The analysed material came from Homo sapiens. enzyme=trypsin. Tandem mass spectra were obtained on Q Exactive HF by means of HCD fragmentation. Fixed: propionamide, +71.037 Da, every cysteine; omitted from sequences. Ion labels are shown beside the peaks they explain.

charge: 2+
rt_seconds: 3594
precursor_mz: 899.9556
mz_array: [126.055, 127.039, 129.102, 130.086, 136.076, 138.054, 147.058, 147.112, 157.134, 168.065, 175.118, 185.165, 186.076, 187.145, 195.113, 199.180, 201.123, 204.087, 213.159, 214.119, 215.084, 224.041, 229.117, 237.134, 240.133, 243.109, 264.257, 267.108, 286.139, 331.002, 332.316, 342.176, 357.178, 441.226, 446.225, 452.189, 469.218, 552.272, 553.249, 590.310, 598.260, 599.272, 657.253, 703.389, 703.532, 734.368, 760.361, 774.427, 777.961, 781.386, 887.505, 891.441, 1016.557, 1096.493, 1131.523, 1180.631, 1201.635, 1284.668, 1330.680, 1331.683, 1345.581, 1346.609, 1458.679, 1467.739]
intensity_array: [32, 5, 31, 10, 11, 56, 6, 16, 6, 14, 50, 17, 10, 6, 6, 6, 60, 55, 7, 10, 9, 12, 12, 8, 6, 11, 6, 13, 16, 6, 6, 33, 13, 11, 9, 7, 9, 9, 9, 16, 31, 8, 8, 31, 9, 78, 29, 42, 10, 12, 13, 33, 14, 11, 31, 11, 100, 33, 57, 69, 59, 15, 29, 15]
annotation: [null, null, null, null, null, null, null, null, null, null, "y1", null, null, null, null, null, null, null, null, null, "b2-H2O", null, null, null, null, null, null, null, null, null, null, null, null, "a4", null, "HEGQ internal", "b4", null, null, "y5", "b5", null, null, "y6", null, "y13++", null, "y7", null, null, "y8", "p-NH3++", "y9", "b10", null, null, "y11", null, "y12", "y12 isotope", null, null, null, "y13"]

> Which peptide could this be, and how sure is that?
MTVHEGQELALGCLAR (very likely)

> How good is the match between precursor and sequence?
Computed m/z 899.9506, giving +5.6 ppm error.